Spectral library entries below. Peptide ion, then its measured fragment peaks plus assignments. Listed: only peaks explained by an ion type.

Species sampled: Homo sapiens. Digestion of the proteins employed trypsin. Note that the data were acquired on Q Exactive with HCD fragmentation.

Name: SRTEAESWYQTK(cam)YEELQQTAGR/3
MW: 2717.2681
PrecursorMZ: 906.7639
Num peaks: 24
232.141 8 y2+
303.176 18 y3+
404.226 13 y4+
532.281 17 y5+
660.337 28 y6+
674.309 23 b6+
743.330 8 b7-H2O+
761.345 22 b7+
773.429 31 y7+
901.092 18 precursor-NH3+++
902.466 38 y8+
919.426 19 a8+
929.410 7 b8-H2O+
947.423 51 b8+
1031.512 58 y9+
1110.479 44 b9+
1194.573 100 y10+
1210.550 12 a10+
1238.539 37 b10+
1311.597 8 a11+
1339.593 20 b11+
1379.673 26 y11+
1480.726 23 y12+
1608.803 7 y13+
P(correct): 90%